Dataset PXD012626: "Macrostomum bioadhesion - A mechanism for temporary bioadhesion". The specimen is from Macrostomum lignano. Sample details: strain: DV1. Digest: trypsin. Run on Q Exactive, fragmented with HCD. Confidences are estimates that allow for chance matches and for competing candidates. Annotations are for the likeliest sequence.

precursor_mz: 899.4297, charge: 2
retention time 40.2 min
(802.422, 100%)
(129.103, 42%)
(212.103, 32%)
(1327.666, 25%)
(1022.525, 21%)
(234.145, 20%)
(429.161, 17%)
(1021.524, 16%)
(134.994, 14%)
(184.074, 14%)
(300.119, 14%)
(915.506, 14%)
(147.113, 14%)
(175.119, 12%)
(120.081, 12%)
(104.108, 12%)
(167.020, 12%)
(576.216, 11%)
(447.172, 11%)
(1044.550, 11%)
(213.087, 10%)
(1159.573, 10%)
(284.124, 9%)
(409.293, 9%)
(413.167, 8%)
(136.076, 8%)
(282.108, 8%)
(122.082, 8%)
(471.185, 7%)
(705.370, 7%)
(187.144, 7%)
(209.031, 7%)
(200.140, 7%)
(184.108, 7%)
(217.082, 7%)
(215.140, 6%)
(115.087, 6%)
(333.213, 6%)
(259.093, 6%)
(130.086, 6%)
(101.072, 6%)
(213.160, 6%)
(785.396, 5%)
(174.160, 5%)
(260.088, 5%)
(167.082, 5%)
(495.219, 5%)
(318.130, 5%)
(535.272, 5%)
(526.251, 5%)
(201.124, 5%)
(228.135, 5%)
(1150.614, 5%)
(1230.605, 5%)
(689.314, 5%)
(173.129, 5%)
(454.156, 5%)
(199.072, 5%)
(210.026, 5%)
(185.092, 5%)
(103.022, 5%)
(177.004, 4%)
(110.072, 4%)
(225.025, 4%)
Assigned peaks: 120.081 -> F immonium | 175.119 -> y_1 | 260.088 -> b_3 | 284.124 -> int. PAD | 413.167 -> int. PADE | 454.156 -> b_5-NH3 | 471.185 -> b_5 | 495.219 -> int. PNPAD | 526.251 -> int. PADEL | 705.370 -> y_6 | 785.396 -> y_7-NH3 | 802.422 -> y_7 | 915.506 -> y_8 | 1044.550 -> y_9 | 1159.573 -> y_10 | 1230.605 -> y_11 | 1327.666 -> y_12
Top hit: SGDPNPADELPPANFTR
Match probability: 0.99
Close rivals: none
Modifications: none
Chemical formula: C77H116N22O28
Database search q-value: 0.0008
Neutral mass: 1796.845 Da
Residues whose order the peaks leave open: S1-D3, P4-N5, P12-T16